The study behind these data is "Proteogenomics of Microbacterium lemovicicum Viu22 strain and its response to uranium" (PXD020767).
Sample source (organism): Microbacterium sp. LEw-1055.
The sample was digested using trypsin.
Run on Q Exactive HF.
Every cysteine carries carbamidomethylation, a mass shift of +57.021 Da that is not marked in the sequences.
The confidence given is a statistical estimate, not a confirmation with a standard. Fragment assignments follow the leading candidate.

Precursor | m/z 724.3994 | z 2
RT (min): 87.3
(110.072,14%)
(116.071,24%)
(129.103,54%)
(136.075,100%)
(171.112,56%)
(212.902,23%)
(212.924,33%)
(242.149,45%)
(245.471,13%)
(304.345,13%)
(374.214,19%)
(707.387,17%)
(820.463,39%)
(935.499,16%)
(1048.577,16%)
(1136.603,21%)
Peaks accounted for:
374.214  y4
707.387  y7 +AYV
820.463  y8 +L
935.499  y9 +D
1048.577  y10 +L
171.112  b2 +IG
242.149  b3 +A
136.075  imm(Y)
Best candidate: IGAASLDLAYVAAGR
P(correct): 99%
Formula: C64H106N18O20; Precursor error: +0.8 ppm; Bond coverage: 7 of 14; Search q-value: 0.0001; Order taken from the database: I1-G2, A4-S5, A9-V11, A12-R15